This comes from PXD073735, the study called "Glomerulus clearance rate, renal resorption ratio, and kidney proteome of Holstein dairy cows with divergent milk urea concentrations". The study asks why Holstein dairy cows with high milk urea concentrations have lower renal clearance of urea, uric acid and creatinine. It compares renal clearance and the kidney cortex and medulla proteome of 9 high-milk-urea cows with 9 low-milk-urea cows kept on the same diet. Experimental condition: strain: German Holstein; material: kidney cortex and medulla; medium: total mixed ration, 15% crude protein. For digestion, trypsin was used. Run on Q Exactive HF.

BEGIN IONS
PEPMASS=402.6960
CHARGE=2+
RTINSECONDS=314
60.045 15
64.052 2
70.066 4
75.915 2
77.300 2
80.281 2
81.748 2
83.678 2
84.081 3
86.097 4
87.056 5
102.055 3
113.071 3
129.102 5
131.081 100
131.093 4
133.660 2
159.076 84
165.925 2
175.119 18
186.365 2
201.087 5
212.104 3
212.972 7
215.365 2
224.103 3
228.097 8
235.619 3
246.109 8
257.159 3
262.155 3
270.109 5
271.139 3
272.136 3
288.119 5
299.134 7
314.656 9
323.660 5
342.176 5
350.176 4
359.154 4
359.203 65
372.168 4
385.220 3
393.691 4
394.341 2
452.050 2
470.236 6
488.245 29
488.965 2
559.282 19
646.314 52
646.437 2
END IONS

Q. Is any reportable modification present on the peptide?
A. None.

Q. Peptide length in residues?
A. Length: 8 residues.

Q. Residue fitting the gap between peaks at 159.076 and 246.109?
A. They sit 87.033 apart, and that matches serine (S) (residue mass 87.032).

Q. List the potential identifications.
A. SASAEPSR (prob. 99%)

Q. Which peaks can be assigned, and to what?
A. 60.05: a(1)+, 70.07: imm. P, 102.06: imm. E, 131.08: a(2)+, 159.08: b(2)+, 175.12: y(1)+, 201.09: internal-AE, 228.10: b(3)-H2O+, 235.62: y(4)-H2O++, 246.11: b(3)+, 262.16: y(2)+, 270.11: internal-SAE-H2O, 271.14: y(5)-H2O++, 288.12: internal-SAE, 299.13: b(4)-H2O+, 314.66: y(6)-H2O++, 323.66: y(6)++, 342.18: y(3)-NH3+, 350.18: y(7)-H2O++, 359.15: internal-ASAE, 359.20: y(3)+, 393.69: p-H2O++, 470.24: y(4)-H2O+, 488.25: y(4)+, 559.28: y(5)+, 646.31: y(6)+

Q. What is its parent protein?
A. Enoyl-[acyl-carrier-protein] reductase, mitochondrial (MECR, Q7YS70), residues 35 to 42.

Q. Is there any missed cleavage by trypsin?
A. There are none.